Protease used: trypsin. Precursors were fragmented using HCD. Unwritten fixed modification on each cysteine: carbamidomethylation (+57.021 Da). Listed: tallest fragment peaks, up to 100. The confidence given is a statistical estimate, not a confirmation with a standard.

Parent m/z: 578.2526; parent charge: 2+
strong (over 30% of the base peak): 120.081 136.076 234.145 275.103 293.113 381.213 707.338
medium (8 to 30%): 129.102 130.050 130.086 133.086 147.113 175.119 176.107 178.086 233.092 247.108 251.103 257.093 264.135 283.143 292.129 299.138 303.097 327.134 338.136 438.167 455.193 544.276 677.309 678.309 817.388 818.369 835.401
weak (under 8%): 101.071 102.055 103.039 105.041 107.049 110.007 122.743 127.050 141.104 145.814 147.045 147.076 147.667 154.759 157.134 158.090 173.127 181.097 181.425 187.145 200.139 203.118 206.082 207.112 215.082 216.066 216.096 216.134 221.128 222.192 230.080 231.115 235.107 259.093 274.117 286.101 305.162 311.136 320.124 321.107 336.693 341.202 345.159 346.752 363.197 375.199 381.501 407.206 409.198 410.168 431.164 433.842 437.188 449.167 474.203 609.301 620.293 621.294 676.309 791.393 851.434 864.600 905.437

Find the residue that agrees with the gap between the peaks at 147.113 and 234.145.
Gap: 87.032 | Match: serine (S) | Residue mass: 87.032

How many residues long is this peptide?
Length: 8 residues.

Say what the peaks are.
147.113	y1
234.145	y2
381.213	y3
544.276	y4
707.338	y5
835.401	y6
321.107	b2
449.167	b3
129.102	y1-H2O
130.086	y1-NH3
216.134	y2-H2O
817.388	y6-H2O
818.369	y6-NH3
409.198	y6-H2O 2+
303.097	b2-H2O
130.050	a1
293.113	a2
207.112	int. FS-CO
235.107	int. FS
264.135	int. YQ-CO
283.143	int. YF-CO
292.129	int. YQ
299.138	int. YY-CO
311.136	int. YF
327.134	int. YY
455.193	int. YQY
474.203	int. YYF
101.071	imm Q
120.081	imm F
136.076	imm Y

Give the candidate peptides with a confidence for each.
(+42.01)-DYQYYFSK
Match confidence: 99%
Also possible: none close

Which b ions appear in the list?
b2 and b3.

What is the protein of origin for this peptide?
Macrophage mannose receptor 1 (MRC1, P22897), residues 809 to 816.

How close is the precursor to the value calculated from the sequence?
Compared with the calculated m/z (578.2533), the error amounts to -1.2 ppm.

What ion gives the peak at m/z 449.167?
The ion b3 gives the peak at m/z 449.167; it corresponds to the first 3 residues (DYQ), charge 1+.